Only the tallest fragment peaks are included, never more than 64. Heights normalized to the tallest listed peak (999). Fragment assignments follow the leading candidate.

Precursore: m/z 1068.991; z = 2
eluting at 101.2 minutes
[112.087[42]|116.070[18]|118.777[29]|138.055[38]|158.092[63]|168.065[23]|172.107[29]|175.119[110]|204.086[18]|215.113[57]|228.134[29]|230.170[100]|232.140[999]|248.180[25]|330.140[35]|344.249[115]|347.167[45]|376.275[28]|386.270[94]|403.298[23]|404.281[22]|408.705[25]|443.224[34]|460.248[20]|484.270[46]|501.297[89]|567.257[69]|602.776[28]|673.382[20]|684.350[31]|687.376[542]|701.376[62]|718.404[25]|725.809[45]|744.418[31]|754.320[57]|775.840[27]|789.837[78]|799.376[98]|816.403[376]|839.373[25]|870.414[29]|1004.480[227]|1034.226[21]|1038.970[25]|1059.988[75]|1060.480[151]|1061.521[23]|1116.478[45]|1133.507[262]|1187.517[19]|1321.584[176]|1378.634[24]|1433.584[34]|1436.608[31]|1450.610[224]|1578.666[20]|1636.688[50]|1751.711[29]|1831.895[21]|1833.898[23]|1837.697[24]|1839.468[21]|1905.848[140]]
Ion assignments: 175.119 (y1), 232.140 (y2), 347.167 (y3), 460.248 (y4), 687.376 (y7), 1004.480 (y10), 1321.584 (y13), 1436.608 (y14), 1636.688 (y16), 1751.711 (y17), 386.270 (b1), 501.297 (b2), 701.376 (b4), 816.403 (b5), 1133.507 (b8), 602.776 (b9^2), 1450.610 (b11), 725.809 (b11^2), 754.320 (b12^2), 1578.666 (b13), 789.837 (b13^2), 839.373 (b14^2), 1905.848 (b16), 158.092 (y1-NH3), 215.113 (y2-NH3), 330.140 (y3-NH3), 443.224 (y4-NH3), 484.270 (b2-NH3), 684.350 (b4-NH3), 799.376 (b5-NH3), 870.414 (b6-NH3), 1116.478 (b8-NH3), 1187.517 (b9-NH3), 1433.584 (b11-NH3), 673.382 (a4), 1059.988 (p-H2O^2), 1060.480 (p-NH3^2), 228.134 (int GAV), 112.087 (R-NH3 immonium), 230.170 (whole tag)
Suggested sequence: [TMT6plex]-RDAEDAMDAMDGAVLDGR
Probability: 0.99
Bond coverage: 13 of 17
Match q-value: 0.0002
Source protein: Serine/arginine-rich splicing factor 2 (Srsf2, Q62093)
Organism: Mus musculus
Precursor neutral mass: 2135.967 Da

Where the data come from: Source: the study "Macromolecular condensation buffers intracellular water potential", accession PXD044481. Sample: Mus musculus. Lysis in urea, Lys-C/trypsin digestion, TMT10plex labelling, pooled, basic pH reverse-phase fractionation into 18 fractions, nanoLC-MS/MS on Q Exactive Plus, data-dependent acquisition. Conditions of this sample: material: primary lung fibroblasts; tmt channels: control, hypoosmotic, hyperosmotic, low temperature, high temperature (duplicates) mixed in one run. Digest: trypsin. Fragmentation | HCD.